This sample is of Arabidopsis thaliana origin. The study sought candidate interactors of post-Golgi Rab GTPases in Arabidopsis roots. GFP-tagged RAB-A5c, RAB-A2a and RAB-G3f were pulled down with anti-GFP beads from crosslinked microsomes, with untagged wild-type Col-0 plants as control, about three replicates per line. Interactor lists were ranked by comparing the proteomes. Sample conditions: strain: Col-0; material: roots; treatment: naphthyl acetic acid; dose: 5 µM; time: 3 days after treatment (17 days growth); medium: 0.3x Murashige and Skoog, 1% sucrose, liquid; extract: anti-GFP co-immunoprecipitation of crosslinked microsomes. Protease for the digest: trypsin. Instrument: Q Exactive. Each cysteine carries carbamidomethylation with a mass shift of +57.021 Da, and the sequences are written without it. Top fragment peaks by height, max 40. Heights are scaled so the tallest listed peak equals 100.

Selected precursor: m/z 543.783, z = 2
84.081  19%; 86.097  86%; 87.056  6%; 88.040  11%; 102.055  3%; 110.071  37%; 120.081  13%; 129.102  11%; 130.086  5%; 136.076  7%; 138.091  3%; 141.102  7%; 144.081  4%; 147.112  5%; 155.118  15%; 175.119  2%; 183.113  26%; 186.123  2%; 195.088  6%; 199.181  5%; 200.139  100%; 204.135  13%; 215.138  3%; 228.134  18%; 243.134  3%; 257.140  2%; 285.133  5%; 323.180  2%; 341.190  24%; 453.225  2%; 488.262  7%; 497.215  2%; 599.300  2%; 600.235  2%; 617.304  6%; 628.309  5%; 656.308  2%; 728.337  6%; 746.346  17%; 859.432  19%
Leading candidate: NLLEEFHGK
Certainty: firm, 99%
Modifications: none; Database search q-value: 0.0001
Labelled peaks: immonium K-NH3 at 84.081 | immonium L/I at 86.097 | a1 at 87.056 | immonium E at 102.055 | immonium H at 110.071 | immonium F at 120.081 | y1-H2O at 129.102 | y1-NH3 at 130.086 | y1 at 147.112 | y2-H2O at 186.123 | internal-HG at 195.088 | a2 at 200.139 | y2 at 204.135 | internal-LE-CO at 215.138 | b2 at 228.134 | internal-LE at 243.134 | internal-FH-CO at 257.140 | internal-FH at 285.133 | y3-H2O at 323.180 | y3 at 341.190 | y4 at 488.262 | b5 at 599.300 | y5 at 617.304 | y6-H2O at 728.337 | y6 at 746.346 | y7 at 859.432